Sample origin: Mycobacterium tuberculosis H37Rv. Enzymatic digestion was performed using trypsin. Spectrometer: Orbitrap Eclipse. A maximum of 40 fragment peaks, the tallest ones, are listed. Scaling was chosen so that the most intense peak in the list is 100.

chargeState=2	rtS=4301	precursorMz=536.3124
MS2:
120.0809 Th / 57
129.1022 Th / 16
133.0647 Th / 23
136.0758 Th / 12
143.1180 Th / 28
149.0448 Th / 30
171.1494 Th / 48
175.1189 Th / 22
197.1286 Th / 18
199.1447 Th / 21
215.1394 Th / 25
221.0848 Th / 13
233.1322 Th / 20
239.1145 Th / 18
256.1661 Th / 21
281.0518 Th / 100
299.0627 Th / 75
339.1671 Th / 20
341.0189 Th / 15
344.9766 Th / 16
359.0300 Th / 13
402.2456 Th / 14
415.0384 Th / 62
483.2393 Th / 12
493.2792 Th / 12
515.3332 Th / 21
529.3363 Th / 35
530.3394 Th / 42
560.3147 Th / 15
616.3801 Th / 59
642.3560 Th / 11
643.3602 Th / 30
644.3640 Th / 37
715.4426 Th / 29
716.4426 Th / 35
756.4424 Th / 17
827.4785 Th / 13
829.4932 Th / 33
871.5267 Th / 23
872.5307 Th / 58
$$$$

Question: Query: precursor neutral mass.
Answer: It comes to 1070.610 Da, via (m/z − 1.00728) × 2.

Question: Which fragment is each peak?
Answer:
175.1189: y1
402.2456: y3
515.3332: y4
616.3801: y5
715.4426: y6
829.4932: y7
339.1671: b3-H2O
215.1394: a2

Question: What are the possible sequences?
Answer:
1) ELNVTLINR (prob. 0.99)

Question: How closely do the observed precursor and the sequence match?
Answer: m/z (calc) = 536.3115; error = +1.7 ppm.

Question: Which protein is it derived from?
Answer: Probable hydrogen peroxide-inducible genes activator (oxyS, L7N677), residues 42 to 50.

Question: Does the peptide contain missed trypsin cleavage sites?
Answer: It has none.

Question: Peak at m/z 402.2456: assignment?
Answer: The ion y3 gives the peak at m/z 402.2456; it corresponds to the last 3 residues (INR), charge 1+.